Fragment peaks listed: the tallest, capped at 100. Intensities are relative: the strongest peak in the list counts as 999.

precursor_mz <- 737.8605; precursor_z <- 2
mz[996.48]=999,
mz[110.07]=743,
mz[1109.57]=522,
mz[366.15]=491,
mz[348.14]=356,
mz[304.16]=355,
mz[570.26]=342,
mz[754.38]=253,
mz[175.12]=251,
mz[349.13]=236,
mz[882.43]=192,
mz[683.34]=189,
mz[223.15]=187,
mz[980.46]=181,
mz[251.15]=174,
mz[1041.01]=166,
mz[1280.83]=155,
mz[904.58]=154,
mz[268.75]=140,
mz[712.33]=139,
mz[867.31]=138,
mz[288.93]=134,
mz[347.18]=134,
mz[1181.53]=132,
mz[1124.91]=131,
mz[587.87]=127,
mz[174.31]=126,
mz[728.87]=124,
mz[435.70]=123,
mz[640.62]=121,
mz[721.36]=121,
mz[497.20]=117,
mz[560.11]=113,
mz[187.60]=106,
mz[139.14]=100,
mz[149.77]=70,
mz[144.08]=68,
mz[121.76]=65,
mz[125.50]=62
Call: NNHLNQAIHEER
Probability: 99%
Competing matches: -
Elemental formula: C60H95N23O21 | Share of listed intensity explained: 65% | Backbone bonds with an ion: 8 of 11
Fragment ions: imm H at 110.07, y1 at 175.12, HL-CO internal at 223.15, HL internal at 251.15, y2 at 304.16, b3-H2O at 348.14, b3-NH3 at 349.13, b3 at 366.15, y4 at 570.26, y5 at 683.34, prec-H2O(2+) at 728.87, y6 at 754.38, y7 at 882.43, y8 at 996.48, y9 at 1109.57

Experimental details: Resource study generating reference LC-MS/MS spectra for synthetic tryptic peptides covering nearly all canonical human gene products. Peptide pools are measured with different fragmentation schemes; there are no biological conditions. The spectra were recorded with HCD fragmentation. These are synthetic peptides, not a digest.